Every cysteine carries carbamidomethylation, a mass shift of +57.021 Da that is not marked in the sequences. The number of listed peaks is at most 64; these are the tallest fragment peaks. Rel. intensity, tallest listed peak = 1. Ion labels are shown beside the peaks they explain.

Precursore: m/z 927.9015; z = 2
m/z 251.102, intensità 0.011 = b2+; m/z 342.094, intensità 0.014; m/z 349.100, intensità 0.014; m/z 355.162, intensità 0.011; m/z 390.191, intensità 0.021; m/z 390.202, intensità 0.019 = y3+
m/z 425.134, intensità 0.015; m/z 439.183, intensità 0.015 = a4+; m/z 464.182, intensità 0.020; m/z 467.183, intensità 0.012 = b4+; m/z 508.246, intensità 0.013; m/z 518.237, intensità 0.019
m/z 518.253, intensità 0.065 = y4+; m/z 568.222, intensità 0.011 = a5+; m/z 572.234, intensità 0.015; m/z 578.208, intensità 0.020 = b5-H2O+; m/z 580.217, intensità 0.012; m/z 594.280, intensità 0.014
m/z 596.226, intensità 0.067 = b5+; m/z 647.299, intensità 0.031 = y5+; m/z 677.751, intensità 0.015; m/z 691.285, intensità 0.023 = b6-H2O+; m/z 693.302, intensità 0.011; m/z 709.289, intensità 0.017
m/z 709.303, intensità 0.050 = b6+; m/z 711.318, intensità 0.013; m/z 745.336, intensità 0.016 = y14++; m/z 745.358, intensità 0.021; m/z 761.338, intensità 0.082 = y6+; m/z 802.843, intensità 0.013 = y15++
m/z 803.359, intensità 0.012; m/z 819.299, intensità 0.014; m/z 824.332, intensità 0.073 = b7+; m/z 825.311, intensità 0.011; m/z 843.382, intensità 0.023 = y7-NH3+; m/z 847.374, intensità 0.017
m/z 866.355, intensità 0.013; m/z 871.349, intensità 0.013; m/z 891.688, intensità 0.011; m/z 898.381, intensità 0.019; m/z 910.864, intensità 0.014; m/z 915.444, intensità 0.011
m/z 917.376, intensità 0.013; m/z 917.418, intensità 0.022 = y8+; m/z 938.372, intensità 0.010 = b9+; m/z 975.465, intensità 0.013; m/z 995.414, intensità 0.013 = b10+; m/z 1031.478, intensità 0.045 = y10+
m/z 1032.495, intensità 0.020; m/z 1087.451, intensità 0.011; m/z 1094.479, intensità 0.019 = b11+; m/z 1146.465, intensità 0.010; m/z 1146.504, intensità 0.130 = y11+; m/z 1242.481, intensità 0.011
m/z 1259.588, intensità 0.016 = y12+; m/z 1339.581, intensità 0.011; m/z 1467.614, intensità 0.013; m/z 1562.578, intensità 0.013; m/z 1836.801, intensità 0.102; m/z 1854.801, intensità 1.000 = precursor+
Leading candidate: YSDTEIDGGGVNEQNEK
Est. probability: 99%
Also possible: none found
PTMs: none; Chemical formula: C75H115N21O34; Calculated mass: 1853.7915 Da; Precursor mass error: -1.7 ppm; Explained intensity: 75%; Bond coverage: 12 of 16; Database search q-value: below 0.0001; Source protein: TonB-linked outer membrane protein, SusC/RagA family (SAMN05444388_103166, A0A1M5KPX7); Position in protein: 384-400; Organism: Flavobacterium johnsoniae

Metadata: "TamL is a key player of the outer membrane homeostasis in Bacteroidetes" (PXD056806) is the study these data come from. Organism of origin: Flavobacterium johnsoniae. Outer membrane or OMV proteins digested by FASP with trypsin; nanoLC (C18 Aurora 25 cm, 60 min gradient) on timsTOF Pro with DDA-PASEF. The digesting enzyme was trypsin. Note that the instrument was timsTOF Pro.